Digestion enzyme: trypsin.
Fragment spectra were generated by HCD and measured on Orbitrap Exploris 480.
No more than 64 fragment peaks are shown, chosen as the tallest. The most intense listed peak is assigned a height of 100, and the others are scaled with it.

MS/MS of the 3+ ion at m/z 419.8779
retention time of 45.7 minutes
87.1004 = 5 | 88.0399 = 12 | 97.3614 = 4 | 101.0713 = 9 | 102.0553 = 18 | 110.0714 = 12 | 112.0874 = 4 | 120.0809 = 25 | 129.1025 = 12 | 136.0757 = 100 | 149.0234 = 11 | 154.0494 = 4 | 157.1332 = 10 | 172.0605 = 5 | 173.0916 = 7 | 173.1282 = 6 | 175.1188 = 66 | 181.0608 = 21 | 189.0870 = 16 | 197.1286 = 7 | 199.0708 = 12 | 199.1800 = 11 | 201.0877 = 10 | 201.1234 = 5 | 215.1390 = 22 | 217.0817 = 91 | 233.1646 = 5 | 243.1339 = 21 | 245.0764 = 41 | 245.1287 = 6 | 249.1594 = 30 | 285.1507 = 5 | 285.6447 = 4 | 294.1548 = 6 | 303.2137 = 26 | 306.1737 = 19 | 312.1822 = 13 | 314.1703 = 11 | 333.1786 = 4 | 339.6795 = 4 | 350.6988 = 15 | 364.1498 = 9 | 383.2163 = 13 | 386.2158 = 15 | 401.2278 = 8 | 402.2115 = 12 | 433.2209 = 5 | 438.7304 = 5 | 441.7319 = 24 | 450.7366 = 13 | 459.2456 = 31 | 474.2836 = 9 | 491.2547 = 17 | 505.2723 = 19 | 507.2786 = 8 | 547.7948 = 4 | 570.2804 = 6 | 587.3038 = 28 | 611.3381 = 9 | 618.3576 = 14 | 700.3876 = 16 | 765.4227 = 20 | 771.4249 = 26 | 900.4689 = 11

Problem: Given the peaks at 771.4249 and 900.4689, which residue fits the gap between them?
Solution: Difference 129.0440, in line with glutamate (E) (residue mass 129.0426).

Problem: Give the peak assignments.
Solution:
88.0399 a1
101.0713 Imm-Q
102.0553 Imm-E
110.0714 Imm-H
112.0874 Imm-R-17
120.0809 Imm-F
173.0916 internal EA-28
175.1188 y1
201.0877 internal EA
215.1390 internal EI-28
217.0817 a2
243.1339 internal EI
245.0764 b2
285.6447 y4-17^2
294.1548 y4^2
314.1703 internal IEA
350.6988 y5^2
386.2158 y6^2
441.7319 y7-18^2
450.7366 y7^2
459.2456 y3
507.2786 y8^2
570.2804 y4-17
587.3038 y4
700.3876 y5
771.4249 y6
900.4689 y7

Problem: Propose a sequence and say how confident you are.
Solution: DEIEALQFHR
Match probability: 0.99

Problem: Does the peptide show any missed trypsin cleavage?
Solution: Zero missed sites.

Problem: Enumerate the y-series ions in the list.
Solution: y1, y3, y4, y5, y6, y7 and y8.